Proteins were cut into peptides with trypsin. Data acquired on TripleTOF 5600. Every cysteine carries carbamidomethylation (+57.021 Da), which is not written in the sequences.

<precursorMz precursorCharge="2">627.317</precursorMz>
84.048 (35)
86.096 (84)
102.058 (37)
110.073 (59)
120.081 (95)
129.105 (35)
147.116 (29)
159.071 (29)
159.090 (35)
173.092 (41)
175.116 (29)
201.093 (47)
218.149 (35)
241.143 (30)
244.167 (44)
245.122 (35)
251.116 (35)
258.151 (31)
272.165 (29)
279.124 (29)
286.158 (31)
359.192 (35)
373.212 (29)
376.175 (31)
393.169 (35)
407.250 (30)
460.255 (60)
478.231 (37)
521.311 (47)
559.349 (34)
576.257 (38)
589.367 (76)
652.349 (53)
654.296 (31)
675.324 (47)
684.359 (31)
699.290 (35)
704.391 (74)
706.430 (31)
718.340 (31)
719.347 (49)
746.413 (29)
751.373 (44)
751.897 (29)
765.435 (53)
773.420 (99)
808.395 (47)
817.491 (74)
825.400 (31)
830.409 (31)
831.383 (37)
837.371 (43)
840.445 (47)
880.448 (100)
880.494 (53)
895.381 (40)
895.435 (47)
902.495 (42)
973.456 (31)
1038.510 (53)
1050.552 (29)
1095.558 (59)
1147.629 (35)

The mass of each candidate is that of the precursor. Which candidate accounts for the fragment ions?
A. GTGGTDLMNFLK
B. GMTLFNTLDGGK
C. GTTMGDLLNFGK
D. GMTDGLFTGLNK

A fits best. How many b and y ions does each candidate match? 7 for A, 1 for B, 2 for C and 1 for D.

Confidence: firm, 99%
What each peak is: 86.096 is Imm-L/I | 120.081 is Imm-F | 147.116 is y1 | 521.311 is y4 | 652.349 is y5 | 765.435 is y6 | 880.448 is y7 | 1038.510 is y9 | 1095.558 is y10